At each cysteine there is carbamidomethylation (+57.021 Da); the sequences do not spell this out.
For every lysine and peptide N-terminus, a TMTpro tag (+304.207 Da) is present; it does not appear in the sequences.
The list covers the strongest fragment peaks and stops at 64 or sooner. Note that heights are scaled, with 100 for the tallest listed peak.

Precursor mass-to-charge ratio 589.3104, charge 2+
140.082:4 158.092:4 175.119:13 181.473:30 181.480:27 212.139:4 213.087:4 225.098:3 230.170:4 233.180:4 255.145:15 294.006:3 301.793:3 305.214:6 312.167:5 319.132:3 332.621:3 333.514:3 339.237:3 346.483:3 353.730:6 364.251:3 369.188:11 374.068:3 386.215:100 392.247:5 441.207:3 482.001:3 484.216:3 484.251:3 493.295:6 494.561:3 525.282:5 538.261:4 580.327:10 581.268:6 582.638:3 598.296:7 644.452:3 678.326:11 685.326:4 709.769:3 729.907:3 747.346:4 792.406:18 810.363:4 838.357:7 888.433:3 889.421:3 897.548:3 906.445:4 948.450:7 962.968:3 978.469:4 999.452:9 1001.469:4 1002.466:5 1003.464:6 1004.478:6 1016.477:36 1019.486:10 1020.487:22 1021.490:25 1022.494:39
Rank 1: STSPDGGPR
Confidence in the match: confident, 99%
Monoisotopic mass: 1176.6060 Da | Error: +0.2 ppm | Explained intensity: 39% | Bond coverage: 6 of 8 | From protein: GRB10-interacting GYF protein 1 (Gigyf1, Q99MR1) | Taxon: Mus musculus | Neutral mass: 1176.606 Da
Peak assignments:
ion	m/z
y1	175.119
y4	386.215
y6	598.296
y7	685.326
b1	392.247
b2	493.295
b3	580.327
b5	792.406
b7	906.445
y1-NH3	158.092
y2-NH3	255.145
y3-NH3	312.167
y4-NH3	369.188
y5-NH3	484.216
y6-NH3	581.268
b7-H2O	888.433
a1	364.251
cleaved tag	305.214

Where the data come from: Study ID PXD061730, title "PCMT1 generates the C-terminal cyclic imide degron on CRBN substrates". The study's record names Homo sapiens and Mus musculus. The sample: run type: fraction series; material: hippocampus; tmt channels: wild type and Crbn knockout mice (4 each); fraction: 7. The proteins were cleaved with trypsin. How were the spectra acquired? On Orbitrap Eclipse, using HCD.